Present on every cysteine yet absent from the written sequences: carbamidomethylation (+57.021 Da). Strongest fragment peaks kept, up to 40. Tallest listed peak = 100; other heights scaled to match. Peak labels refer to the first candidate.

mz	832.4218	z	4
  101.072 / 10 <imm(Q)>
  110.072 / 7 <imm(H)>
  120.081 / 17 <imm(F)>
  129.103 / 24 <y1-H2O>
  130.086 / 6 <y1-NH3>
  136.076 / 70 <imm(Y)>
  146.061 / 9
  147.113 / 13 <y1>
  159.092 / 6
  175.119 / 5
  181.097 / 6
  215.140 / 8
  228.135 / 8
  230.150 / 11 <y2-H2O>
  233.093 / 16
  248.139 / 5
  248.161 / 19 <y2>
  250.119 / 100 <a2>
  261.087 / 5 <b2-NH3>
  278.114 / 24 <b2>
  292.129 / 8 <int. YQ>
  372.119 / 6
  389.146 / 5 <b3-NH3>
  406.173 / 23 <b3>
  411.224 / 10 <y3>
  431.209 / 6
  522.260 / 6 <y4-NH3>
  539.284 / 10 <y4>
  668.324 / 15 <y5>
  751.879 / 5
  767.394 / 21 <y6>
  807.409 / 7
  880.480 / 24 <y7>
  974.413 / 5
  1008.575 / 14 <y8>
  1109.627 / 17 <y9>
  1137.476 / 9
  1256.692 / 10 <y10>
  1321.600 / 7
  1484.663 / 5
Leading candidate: NYQFDFLRPQHSLFNYFTKLVEQYTK [0.90]
PTMs: none
Calculated monoisotopic mass: 3325.6560 Da
Intensity explained: 80%
Bonds covered: 12 of 25
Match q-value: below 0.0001
Residues the ladder does not order: N1-Y2, F4-Y16

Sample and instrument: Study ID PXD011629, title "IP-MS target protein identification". Sample details: material: SDS-PAGE gel band of immunoprecipitate; treatment: immunoprecipitation with monoclonal antibody; extract: antibody pull-down, in-gel digest. Digested with trypsin. The method of fragmentation was HCD.